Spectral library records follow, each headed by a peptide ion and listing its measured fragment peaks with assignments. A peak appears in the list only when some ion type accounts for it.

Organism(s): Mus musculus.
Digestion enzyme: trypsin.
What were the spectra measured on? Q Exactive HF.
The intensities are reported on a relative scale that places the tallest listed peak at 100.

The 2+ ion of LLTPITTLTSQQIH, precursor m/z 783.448
Mz:1238.676 | intensity:28 | label:y11; Mz:1141.621 | intensity:15 | label:y10; Mz:1028.536 | intensity:100 | label:y9; Mz:1010.519 | intensity:15 | label:y9-H2O; Mz:927.491 | intensity:37 | label:y8; Mz:826.442 | intensity:30 | label:y7; Mz:718.393 | intensity:10 | label:y13-NH3(2+); Mz:713.356 | intensity:57 | label:y6;
Mz:619.839 | intensity:8 | label:y11(2+); Mz:612.309 | intensity:32 | label:y5; Mz:508.250 | intensity:9 | label:y4-NH3; Mz:445.204 | intensity:14 | label:TSQQ internal; Mz:413.240 | intensity:14 | label:TPIT internal; Mz:344.156 | intensity:8 | label:SQQ internal; Mz:328.224 | intensity:18 | label:b3; Mz:312.192 | intensity:31 | label:LTP internal;
Mz:294.181 | intensity:38 | label:LTP-H2O internal; Mz:227.175 | intensity:80 | label:b2; Mz:215.139 | intensity:24 | label:LT internal; Mz:211.144 | intensity:30 | label:PI internal; Mz:199.180 | intensity:76 | label:a2; Mz:199.108 | intensity:9 | label:TP internal; Mz:183.149 | intensity:75 | label:PI-CO internal; Mz:171.113 | intensity:10 | label:TP-CO internal;
Mz:156.077 | intensity:56 | label:y1; Mz:110.072 | intensity:18 | label:immonium H
Posterior probability: 0.99

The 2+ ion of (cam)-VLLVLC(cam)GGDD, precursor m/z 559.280
Mz:595.417 | intensity:1 | label:b5; Mz:523.145 | intensity:3 | label:y5; Mz:482.334 | intensity:40 | label:b4; Mz:390.108 | intensity:14 | label:C(cam)GGD internal; Mz:383.265 | intensity:100 | label:b3; Mz:363.113 | intensity:2 | label:y4; Mz:345.103 | intensity:5 | label:y4-H2O; Mz:326.245 | intensity:1 | label:LLV internal;
Mz:275.080 | intensity:7 | label:C(cam)GG internal; Mz:274.122 | intensity:5 | label:LC(cam) internal; Mz:270.181 | intensity:76 | label:b2; Mz:249.071 | intensity:21 | label:y2; Mz:242.186 | intensity:51 | label:a2; Mz:231.060 | intensity:8 | label:y2-H2O; Mz:230.077 | intensity:16 | label:GGD internal; Mz:218.060 | intensity:6 | label:C(cam)G internal;
Mz:213.160 | intensity:7 | label:LV internal; Mz:185.165 | intensity:5 | label:LV-CO internal; Mz:173.056 | intensity:9 | label:GD internal; Mz:157.098 | intensity:2 | label:b1; Mz:145.061 | intensity:3 | label:GD-CO internal; Mz:133.043 | intensity:16 | label:immonium C(cam); Mz:129.102 | intensity:43 | label:a1; Mz:116.035 | intensity:3 | label:y1-H2O;
Mz:115.051 | intensity:8 | label:GG internal; Mz:88.040 | intensity:11 | label:immonium D; Mz:87.056 | intensity:3 | label:GG-CO internal; Mz:86.097 | intensity:46 | label:immonium L/I
Posterior probability: 0.90

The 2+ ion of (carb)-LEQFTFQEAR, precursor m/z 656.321
Mz:1155.542 | intensity:9 | label:y9; Mz:1137.513 | intensity:4 | label:b9; Mz:1026.499 | intensity:32 | label:y8; Mz:1009.474 | intensity:20 | label:y8-NH3; Mz:1008.483 | intensity:18 | label:y8-H2O; Mz:898.442 | intensity:99 | label:y7; Mz:880.435 | intensity:8 | label:y7-H2O; Mz:751.373 | intensity:100 | label:y6;
Mz:650.325 | intensity:48 | label:y5; Mz:503.258 | intensity:30 | label:y4; Mz:486.232 | intensity:8 | label:y4-NH3; Mz:485.247 | intensity:3 | label:y4-H2O; Mz:414.199 | intensity:5 | label:b3; Mz:405.177 | intensity:4 | label:EQF internal; Mz:387.169 | intensity:4 | label:EQF-H2O internal; Mz:377.182 | intensity:4 | label:QFT internal;
Mz:375.198 | intensity:19 | label:y3; Mz:359.171 | intensity:5 | label:QFT-H2O internal; Mz:286.140 | intensity:13 | label:b2; Mz:276.136 | intensity:7 | label:QF internal; Mz:258.107 | intensity:18 | label:EQ internal; Mz:249.123 | intensity:4 | label:FT internal; Mz:248.139 | intensity:4 | label:QF-CO internal; Mz:246.156 | intensity:32 | label:y2;
Mz:240.098 | intensity:24 | label:EQ-H2O internal; Mz:231.113 | intensity:6 | label:FT-H2O internal; Mz:221.128 | intensity:6 | label:FT-CO internal; Mz:175.119 | intensity:19 | label:y1; Mz:157.097 | intensity:36 | label:b1; Mz:129.102 | intensity:49 | label:a1; Mz:120.081 | intensity:20 | label:immonium F; Mz:102.055 | intensity:5 | label:immonium E;
Mz:101.071 | intensity:13 | label:immonium Q
Posterior probability: 0.90

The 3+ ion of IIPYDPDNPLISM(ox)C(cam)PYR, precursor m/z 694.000
Mz:1152.549 | intensity:17 | label:y9; Mz:1088.555 | intensity:30 | label:y9-CH4SO; Mz:1055.501 | intensity:6 | label:y8; Mz:942.416 | intensity:57 | label:y7; Mz:928.437 | intensity:6 | label:b8; Mz:878.417 | intensity:75 | label:y7-CH4SO; Mz:829.332 | intensity:52 | label:y6; Mz:765.335 | intensity:67 | label:y6-CH4SO;
Mz:742.302 | intensity:8 | label:y5; Mz:702.272 | intensity:100 | label:PYDPDN internal; Mz:678.301 | intensity:5 | label:y5-CH4SO; Mz:595.264 | intensity:19 | label:y4; Mz:588.230 | intensity:13 | label:PYDPD internal; Mz:537.265 | intensity:4 | label:PDNPL internal; Mz:442.160 | intensity:4 | label:DPDN internal; Mz:435.234 | intensity:13 | label:y3;
Mz:418.209 | intensity:8 | label:y3-NH3; Mz:376.150 | intensity:36 | label:PYD internal; Mz:327.130 | intensity:15 | label:PDN internal; Mz:227.176 | intensity:7 | label:b2; Mz:199.180 | intensity:34 | label:a2; Mz:175.119 | intensity:7 | label:y1
Posterior probability: 0.99